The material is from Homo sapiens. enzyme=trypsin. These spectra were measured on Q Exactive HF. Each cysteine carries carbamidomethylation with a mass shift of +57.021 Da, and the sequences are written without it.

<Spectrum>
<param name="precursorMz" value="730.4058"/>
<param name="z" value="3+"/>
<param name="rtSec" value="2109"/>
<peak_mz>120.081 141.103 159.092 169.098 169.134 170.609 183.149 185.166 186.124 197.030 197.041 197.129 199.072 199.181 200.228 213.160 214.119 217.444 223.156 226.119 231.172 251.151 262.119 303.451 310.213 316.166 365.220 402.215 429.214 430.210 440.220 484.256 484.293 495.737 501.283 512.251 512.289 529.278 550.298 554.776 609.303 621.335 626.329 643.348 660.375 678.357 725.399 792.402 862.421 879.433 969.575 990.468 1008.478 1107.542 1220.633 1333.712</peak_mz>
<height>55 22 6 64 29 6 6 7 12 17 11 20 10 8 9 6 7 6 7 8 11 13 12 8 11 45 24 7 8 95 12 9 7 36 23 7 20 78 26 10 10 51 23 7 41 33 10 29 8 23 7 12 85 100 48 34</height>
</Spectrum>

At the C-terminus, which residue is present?
Leucine or isoleucine, symbol L/I.

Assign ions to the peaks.
231.172 = y2, 660.375 = y6, 969.575 = y9, 251.151 = b2, 550.298 = b5, 621.335 = b6, 678.357 = b7, 792.402 = b8, 879.433 = b9, 440.220 = b9++, 1008.478 = b10, 1107.542 = b11, 1220.633 = b12, 1333.712 = b13, 213.160 = y2-H2O, 643.348 = y6-NH3, 990.468 = b10-H2O, 495.737 = b10-H2O++, 223.156 = a2, 141.103 = internal PA-CO, 169.098 = internal PA, 169.134 = internal PV-CO, 186.124 = internal NV-CO, 197.129 = internal PV, 214.119 = internal NV, 262.119 = internal FN, 310.213 = internal LPV, 316.166 = internal PAF, 365.220 = internal PVPA, 430.210 = internal PAFN, 512.289 = internal PVPAF, 529.278 = internal PAFNV, 626.329 = internal PVPAFN, 120.081 = imm F

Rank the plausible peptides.
HIADLAGNSEVILPVPAFNVI
Estimated confidence: 99%

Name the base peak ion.
What appears at m/z 1107.542 is b11, namely the first 11 residues (HIADLAGNSEV), charge 1+.

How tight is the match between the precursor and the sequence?
The m/z calculates to 730.4037, so the error is +2.9 ppm.